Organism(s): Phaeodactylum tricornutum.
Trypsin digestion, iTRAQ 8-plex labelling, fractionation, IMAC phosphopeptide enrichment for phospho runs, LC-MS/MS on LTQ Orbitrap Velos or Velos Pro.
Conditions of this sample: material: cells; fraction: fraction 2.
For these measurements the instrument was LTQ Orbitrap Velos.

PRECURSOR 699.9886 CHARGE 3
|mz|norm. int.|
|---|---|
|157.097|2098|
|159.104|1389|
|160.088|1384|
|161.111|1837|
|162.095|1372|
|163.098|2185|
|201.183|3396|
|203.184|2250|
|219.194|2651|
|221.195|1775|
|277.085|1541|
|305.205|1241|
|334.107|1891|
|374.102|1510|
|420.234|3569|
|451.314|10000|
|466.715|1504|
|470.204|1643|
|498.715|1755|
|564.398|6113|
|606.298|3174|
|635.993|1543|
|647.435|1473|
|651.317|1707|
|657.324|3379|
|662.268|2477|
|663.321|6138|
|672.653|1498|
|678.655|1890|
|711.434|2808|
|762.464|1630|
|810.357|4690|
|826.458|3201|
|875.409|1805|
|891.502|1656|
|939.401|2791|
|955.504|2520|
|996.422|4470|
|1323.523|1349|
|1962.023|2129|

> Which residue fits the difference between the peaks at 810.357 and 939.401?
The gap comes to 129.044. The residue that fits is glutamate (E), residue mass 129.043.

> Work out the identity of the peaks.
451.314 y1; 564.398 y2; 711.434 y3; 826.458 y4; 955.504 y5; 420.234 b1; 606.298 b3; 663.321 b4; 810.357 b5; 939.401 b6; 996.422 b7; 647.435 y3-64; 762.464 y4-64; 891.502 y5-64; 875.409 b6-64; 1323.523 b10-64; 678.655 precursor-64^3; 277.085 internal M(+15.99)E; 334.107 internal EGM(+15.99)

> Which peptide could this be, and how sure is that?
(+304.21)-DGEGM(+15.99)EGM(+15.99)EDM(+15.99)LK(+304.21), 99%

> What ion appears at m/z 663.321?
The ion at m/z 663.321 is b4, corresponding to the first 4 residues (DGEG), charge 1+.

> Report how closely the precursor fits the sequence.
theoretical_mz=699.9915; error=-4.1 ppm.